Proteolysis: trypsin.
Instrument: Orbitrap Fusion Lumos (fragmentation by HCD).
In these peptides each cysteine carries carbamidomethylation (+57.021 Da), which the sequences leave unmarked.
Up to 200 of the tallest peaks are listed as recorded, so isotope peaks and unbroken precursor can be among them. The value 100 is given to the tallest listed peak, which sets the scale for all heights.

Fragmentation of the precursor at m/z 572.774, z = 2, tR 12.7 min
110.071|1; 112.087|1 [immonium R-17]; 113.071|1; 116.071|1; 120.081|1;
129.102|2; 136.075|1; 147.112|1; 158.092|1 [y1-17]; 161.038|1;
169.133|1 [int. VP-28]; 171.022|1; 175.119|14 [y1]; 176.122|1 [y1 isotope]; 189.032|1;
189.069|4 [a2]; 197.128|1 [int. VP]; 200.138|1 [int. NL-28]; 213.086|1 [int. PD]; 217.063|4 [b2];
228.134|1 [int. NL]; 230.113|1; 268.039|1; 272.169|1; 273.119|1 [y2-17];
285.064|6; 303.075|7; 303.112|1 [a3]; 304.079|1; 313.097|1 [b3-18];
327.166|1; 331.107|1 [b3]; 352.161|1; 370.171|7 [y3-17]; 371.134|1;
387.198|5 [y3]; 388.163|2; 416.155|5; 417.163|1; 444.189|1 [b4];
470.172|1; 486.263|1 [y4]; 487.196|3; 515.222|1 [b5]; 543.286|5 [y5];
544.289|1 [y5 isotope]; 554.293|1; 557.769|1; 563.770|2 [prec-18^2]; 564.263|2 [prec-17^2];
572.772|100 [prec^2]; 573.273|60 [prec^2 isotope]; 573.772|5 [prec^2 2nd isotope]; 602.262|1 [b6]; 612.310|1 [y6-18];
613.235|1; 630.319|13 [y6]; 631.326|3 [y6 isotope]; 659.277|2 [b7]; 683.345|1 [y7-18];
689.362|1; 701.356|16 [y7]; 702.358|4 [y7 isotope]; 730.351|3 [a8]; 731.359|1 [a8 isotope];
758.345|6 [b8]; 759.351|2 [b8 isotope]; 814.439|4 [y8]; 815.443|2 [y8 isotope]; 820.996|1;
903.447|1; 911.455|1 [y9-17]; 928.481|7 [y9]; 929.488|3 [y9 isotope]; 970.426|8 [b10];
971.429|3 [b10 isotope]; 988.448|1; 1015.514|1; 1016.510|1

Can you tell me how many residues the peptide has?
Residue count: 11.

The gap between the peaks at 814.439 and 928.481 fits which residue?
A residue mass of 114.043, that of asparagine (N), matches the observed gap of 114.042.

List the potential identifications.
M(+15.99)S(-18.01)NLASGVPDR (confidence 0.90)